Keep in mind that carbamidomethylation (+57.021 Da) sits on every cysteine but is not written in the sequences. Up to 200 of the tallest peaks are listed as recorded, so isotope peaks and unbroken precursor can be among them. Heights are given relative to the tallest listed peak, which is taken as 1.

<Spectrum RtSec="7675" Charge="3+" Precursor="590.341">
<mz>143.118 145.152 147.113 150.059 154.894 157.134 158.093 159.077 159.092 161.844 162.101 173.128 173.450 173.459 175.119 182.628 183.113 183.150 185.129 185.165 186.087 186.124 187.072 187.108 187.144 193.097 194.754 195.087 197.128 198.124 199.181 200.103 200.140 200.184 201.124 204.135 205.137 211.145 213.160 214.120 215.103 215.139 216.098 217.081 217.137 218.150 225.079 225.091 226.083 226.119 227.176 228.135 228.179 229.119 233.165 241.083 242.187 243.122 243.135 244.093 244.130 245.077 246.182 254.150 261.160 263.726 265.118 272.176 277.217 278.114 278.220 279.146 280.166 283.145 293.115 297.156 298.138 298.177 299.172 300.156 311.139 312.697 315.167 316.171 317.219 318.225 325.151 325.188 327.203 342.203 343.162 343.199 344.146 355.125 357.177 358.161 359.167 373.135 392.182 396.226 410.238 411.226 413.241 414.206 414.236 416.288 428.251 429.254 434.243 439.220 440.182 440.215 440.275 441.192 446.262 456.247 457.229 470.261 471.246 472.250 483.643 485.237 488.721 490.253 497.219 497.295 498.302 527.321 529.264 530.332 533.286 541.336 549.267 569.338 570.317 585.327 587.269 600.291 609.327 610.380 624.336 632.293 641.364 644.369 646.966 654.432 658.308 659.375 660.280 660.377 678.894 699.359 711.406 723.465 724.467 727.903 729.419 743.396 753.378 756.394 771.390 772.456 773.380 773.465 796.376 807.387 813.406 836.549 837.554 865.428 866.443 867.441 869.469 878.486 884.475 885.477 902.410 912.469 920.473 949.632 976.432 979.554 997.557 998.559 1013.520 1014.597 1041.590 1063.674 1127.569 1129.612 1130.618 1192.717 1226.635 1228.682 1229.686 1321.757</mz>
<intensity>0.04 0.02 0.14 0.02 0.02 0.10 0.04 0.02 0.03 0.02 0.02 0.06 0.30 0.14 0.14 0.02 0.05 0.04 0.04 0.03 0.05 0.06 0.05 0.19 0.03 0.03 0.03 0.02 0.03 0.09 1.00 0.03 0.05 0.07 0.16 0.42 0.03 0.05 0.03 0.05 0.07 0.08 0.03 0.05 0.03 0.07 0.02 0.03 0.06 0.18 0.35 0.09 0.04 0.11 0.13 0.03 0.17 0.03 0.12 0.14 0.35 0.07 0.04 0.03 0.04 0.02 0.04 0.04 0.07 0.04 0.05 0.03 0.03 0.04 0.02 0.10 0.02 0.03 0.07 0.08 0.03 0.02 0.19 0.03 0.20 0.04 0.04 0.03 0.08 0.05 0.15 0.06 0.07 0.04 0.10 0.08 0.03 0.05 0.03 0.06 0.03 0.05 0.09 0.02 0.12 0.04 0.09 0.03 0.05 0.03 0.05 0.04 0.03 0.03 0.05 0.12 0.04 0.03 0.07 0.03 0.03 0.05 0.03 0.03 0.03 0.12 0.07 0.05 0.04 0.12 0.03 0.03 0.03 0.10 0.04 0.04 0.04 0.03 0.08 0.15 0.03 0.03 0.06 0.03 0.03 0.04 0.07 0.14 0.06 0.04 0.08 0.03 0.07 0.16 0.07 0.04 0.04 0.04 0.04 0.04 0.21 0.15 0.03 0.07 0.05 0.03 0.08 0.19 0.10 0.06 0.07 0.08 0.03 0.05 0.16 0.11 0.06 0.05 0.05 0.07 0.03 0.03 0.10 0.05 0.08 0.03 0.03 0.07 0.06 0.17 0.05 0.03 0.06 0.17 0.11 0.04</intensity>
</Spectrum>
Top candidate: ILAN(deam)KVDEIIENVLKG (confidence 95%)
PTMs: deamidation on N4; Chemical formula: C79H137N19O26; Monoisotopic mass: 1767.9982 Da; Matched intensity: 40%; Bond coverage: 11 of 15; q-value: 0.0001; From protein: Glycosyltransferase, group 1 family protein (HMPREF0397_1952, D5RFG7); Protein positions: 388-403; Species: Fusobacterium nucleatum; Measured neutral mass: 1768.001 Da; Order not shown by the fragments: A3-N4, D7-E8, K15-G16
Peak assignments: 204.14 [y2], 317.22 [y3], 416.29 [y4], 530.33 [y5], 659.38 [y6], 772.46 [y7], 1129.61 [y10], 1228.68 [y11], 678.89 [y12^2], 227.18 [b2], 413.24 [b4], 541.34 [b5], 884.48 [b8], 997.56 [b9], 186.12 [y2-18], 187.11 [y2-17], 641.36 [y6-18], 867.44 [b8-17], 979.55 [b9-18], 199.18 [a2], 300.16 [int. LAN(deam)], 315.17 [int. AN(deam)K], 325.15 [int. ENV-18], 327.20 [int. NVL], 343.16 [int. ENV], 343.20 [int. N(deam)KV], 344.15 [int. VDE], 357.18 [int. IEN], 358.16 [int. DEI], 414.24 [int. AN(deam)KV], 428.25 [int. LAN(deam)K], 456.25 [int. IENV], 457.23 [int. VDEI], 470.26 [int. IIEN], 471.25 [int. DEII], 200.18 [a2 iso1], 205.14 [y2 iso1], 228.18 [b2 iso1], 316.17 [int. AN(deam)K iso1], 318.23 [y3 iso1], 359.17 [int. DEI iso1], 429.25 [int. LAN(deam)K iso1], 472.25 [int. DEII iso1], 660.38 [y6 iso1], 773.47 [y7 iso1], 885.48 [b8 iso1], 998.56 [b9 iso1], 1130.62 [y10 iso1], 1229.69 [y11 iso1]

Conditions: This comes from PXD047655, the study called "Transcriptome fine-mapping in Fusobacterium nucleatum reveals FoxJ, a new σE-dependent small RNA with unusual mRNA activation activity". Organism(s): Fusobacterium nucleatum subsp. nucleatum ATCC 23726. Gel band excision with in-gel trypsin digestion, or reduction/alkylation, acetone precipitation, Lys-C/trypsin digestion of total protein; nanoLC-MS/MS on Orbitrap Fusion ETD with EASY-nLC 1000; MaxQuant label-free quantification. Conditions of this sample: strain: ATCC 23726; material: cells; genome: NZ_CP028109.1. Proteins were digested with trypsin. Fragment spectra were generated by HCD and measured on Orbitrap Fusion.